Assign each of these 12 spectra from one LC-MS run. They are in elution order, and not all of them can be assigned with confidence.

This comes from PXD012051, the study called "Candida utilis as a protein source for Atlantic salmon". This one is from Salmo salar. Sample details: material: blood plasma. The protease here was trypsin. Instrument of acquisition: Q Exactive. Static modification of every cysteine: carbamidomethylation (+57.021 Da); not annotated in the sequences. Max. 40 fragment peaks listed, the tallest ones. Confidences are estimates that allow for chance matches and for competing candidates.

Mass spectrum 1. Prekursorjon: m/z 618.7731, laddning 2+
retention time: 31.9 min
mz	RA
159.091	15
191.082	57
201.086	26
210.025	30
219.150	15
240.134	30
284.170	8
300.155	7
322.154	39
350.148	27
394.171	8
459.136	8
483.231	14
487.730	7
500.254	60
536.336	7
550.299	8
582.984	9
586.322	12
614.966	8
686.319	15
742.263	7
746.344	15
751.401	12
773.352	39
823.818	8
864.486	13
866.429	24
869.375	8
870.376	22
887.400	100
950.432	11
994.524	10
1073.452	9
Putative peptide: YWNSGEPNGGR (0.90)
Error: -0.2 ppm; Matched intensity: 46%; Observed mass: 1235.532 Da
Matched peaks: immonium W (159.091); a2 (322.154); b2 (350.148); y5-NH3 (483.231); y5 (500.254); y7 (686.319); y8 (773.352); y9-H2O (869.375); y9 (887.400)

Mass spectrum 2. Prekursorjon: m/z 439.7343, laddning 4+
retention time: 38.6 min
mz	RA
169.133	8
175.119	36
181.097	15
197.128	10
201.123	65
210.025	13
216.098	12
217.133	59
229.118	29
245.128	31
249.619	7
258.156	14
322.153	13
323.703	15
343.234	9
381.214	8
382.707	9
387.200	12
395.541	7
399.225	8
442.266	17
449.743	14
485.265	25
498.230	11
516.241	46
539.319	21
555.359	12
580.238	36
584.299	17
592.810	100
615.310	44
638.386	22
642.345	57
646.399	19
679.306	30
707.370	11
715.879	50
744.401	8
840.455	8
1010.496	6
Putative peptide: VEPFVSQAHDTTIRR (0.99)
Error: +1.0 ppm; Matched intensity: 61%; Observed mass: 1754.908 Da
Matched peaks: y1 (175.119); a2 (201.123); SQ internal (216.098); PF-CO internal (217.133); b2 (229.118); PF internal (245.128); y5 2+ (323.703); y6 2+ (381.214); y13 4+ (382.707); y10 3+ (395.541); y7 2+ (449.743); y8 2+ (485.265); y10-NH3 2+ (584.299); y10 2+ (592.810); y11 2+ (642.345); y5 (646.399); y12-NH3 2+ (707.370); y12 2+ (715.879); y6-NH3 (744.401)

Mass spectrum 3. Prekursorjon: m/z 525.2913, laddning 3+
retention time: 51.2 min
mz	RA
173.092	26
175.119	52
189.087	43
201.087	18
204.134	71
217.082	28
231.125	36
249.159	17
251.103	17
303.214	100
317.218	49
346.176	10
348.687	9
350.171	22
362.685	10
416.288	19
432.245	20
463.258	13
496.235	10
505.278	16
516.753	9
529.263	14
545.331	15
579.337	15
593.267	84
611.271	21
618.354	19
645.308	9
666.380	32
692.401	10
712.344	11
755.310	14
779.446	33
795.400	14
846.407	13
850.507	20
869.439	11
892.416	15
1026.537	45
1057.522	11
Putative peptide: SEEKHIALSYVIGK (0.99)
Error: +0.6 ppm; Matched intensity: 41%; Observed mass: 1572.852 Da
Matched peaks: a2 (189.087); y2 (204.134); b2 (217.082); y3 (317.218); SYV internal (350.171); b6 2+ (362.685); y4 (416.288); LSYV internal (463.258); b5-H2O (593.267); y6 (666.380); b7 (795.400); y8 (850.507)

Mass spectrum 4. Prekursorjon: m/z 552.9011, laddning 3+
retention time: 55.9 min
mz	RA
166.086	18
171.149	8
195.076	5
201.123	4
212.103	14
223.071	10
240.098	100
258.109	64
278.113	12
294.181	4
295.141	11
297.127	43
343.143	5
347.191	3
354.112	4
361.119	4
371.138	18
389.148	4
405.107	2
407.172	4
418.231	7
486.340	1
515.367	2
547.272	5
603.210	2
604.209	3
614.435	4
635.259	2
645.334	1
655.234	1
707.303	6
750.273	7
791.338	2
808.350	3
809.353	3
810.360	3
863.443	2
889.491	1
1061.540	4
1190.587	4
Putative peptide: FPTCEDVTCEAAEK (0.90)
Error: +0.5 ppm; Matched intensity: 9%; Observed mass: 1655.681 Da
Matched peaks: y3 (347.191); y4 (418.231); y5 (547.272); b5 (635.259); y6 (707.303); b6 (750.273); y7-NH3 (791.338); y7 (808.350); y7 13C (809.353)

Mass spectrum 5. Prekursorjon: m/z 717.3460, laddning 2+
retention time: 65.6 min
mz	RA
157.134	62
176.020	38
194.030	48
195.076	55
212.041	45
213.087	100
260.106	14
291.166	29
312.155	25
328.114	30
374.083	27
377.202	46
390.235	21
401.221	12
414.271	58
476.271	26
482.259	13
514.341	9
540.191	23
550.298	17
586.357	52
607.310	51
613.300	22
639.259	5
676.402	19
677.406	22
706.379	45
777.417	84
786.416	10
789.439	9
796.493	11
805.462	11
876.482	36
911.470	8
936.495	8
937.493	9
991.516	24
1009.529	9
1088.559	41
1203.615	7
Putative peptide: ETDPDVAVMVTEK (0.99)
Error: +1.3 ppm; Matched intensity: 49%; Observed mass: 1432.677 Da
Matched peaks: b2-H2O (213.087); PDV internal (312.155); b3-H2O (328.114); y3 (377.202); VAVM internal (401.221); y4 (476.271); PDVAV internal (482.259); b5-H2O (540.191); y5 (607.310); PDVAVM internal (613.300); b6-H2O (639.259); y6 (706.379); y7 (777.417); y8 (876.482); y9 (991.516); y10 (1088.559)

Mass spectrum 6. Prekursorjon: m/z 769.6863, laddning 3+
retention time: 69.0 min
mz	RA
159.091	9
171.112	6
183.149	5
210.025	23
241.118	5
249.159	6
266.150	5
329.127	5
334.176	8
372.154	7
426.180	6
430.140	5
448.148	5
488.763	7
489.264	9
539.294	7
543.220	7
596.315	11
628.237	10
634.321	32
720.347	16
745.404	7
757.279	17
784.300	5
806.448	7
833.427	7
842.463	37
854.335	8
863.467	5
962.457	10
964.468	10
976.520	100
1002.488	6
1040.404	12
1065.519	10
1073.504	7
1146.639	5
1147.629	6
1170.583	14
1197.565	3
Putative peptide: METHEEPWPPACPPLETASK (0.90)
Error: +1.0 ppm; Matched intensity: 38%; Observed mass: 2306.037 Da
Matched peaks: immonium W (159.091); PPA internal (266.150); PAC internal (329.127); PPAC internal (426.180); b5 (628.237); y12 2+ (634.321); y7 (745.404); b6 (757.279); y8 (842.463); b7 (854.335); y17-H2O 2+ (964.468); y9 (1002.488); b8 (1040.404); y11 (1170.583)

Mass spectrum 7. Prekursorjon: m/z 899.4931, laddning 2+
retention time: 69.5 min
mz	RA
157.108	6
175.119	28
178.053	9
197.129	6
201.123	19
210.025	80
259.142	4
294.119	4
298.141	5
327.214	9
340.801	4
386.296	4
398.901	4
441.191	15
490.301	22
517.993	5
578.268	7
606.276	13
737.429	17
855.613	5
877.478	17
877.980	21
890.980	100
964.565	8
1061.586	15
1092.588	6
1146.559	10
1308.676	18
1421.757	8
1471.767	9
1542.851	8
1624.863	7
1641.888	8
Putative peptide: RVAPLAENLQSELTTR (0.90)
Error: -1.6 ppm; Matched intensity: 48%; Observed mass: 1796.972 Da
Matched peaks: y1-H2O (157.108); y1 (175.119); y2-NH3 (259.142); b3 (327.214); y4 (490.301); b7 (737.429); precursor-NH3 2+ (890.980); b9 (964.565); b12 (1308.676); b13 (1421.757); y13 (1471.767); y15-NH3 (1624.863); y15 (1641.888)

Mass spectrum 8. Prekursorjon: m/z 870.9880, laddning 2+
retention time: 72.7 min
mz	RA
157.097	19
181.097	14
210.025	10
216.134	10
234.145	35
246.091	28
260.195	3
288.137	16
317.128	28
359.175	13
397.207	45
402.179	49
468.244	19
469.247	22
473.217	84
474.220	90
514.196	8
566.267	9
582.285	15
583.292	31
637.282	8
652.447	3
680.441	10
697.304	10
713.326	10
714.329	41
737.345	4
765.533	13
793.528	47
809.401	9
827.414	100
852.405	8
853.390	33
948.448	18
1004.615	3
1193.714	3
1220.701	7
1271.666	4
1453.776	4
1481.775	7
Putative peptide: RLTVPILPNSECTLK (0.90)
Error: +0.6 ppm; Matched intensity: 14%; Observed mass: 1739.961 Da
Matched peaks: y2 (260.195); a6 (652.447); b6 (680.441); y6 (737.345); a7 (765.533); b7 (793.528); y8 (948.448); b9 (1004.615); b11 (1220.701); y11 (1271.666); y13-H2O (1453.776); b13 (1481.775)

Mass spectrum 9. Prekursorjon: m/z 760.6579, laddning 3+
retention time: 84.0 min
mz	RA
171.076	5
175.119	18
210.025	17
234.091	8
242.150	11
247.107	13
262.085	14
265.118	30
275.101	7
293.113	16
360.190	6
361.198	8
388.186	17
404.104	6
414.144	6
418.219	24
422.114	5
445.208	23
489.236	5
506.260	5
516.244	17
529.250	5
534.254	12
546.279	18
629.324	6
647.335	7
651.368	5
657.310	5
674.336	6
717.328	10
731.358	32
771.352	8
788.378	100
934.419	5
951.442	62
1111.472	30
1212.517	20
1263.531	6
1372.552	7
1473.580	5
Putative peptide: EYLGAICTCTCYGGQQGWR (0.99)
Error: -1.7 ppm; Matched intensity: 87%; Observed mass: 2278.952 Da
Matched peaks: y1 (175.119); CT-CO internal (234.091); LGA internal (242.150); CT internal (262.085); a2 (265.118); b2-H2O (275.101); b2 (293.113); y2 (361.198); b3-H2O (388.186); CTC-H2O internal (404.104); y3 (418.219); CTC internal (422.114); b4-H2O (445.208); a5 (506.260); b5-H2O (516.244); y4-NH3 (529.250); b5 (534.254); y4 (546.279); b6-H2O (629.324); b6 (647.335); y5-NH3 (657.310); y5 (674.336); y6 (731.358); y7-NH3 (771.352); y7 (788.378); y8-NH3 (934.419); y8 (951.442); y9 (1111.472); y10 (1212.517); y11 (1372.552)

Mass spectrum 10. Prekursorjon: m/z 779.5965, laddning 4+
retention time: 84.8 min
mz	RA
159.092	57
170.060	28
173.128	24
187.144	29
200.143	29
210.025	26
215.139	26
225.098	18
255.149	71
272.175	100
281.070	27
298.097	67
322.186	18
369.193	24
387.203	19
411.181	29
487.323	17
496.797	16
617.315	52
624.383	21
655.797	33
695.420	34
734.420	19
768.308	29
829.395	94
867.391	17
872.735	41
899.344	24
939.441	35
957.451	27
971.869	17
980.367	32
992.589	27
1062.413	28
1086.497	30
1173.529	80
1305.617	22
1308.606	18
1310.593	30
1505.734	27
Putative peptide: CHLENNMYTMSHYYDYPSIAHLVQK selected as M+1 (0.65) / CHLENDMYTMSHYYDYPSIAHLVQK (0.25)
More than one peptide fits the precursor and some of the fragments.
Observed mass: 3114.357 Da (M+1 peak)
Matched peaks, taking the likeliest candidate: b2 (298.097); IAH internal (322.186); b3 (411.181); y4 (487.323); y9 2+ (496.797); y5 (624.383); y6 (695.420); b6 (768.308); b7 (899.344); b15-NH3 2+ (971.869); b15 2+ (980.367); y9 (992.589); b8 (1062.413)

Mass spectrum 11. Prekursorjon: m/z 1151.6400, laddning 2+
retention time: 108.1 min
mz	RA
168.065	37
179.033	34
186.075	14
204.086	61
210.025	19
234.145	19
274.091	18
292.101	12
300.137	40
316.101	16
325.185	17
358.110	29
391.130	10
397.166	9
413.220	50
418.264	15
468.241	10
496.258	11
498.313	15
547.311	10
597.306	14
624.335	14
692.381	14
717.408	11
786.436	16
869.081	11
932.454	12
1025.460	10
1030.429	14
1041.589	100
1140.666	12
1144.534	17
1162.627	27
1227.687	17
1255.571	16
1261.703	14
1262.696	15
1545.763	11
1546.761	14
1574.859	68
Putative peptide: IPAMLTTPHLSVPQVGLELASK (0.90)
Error: -4.9 ppm; Matched intensity: 49%; Observed mass: 2301.265 Da
Matched peaks: y2 (234.145); PAM internal (300.137); VPQ internal (325.185); b4 (413.220); y4 (418.264); y5 (547.311); PQVGLE internal (624.335); y7 (717.408); y10 (1041.589); y11 (1140.666); b11 (1162.627); y12 (1227.687); b12 (1261.703); b12 13C (1262.696); y15 (1574.859)

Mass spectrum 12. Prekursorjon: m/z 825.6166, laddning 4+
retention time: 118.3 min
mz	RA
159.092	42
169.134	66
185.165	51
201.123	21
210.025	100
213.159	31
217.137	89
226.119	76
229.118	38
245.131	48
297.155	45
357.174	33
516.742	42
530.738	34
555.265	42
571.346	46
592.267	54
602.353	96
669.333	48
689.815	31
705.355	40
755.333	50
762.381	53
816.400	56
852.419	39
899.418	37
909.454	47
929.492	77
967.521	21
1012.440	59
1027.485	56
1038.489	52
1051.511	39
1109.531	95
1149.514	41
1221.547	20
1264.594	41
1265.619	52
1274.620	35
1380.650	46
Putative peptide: M(ox)KHECGGFLVADQWVM(ox)SAAHCFLSGSEGR (0.50)
Observed mass: 3298.437 Da
Matched peaks: immonium W (159.092); y6 (592.267); y13 2+ (689.815); y7 (705.355); y8 (852.419); y9 (1012.440); y10 (1149.514)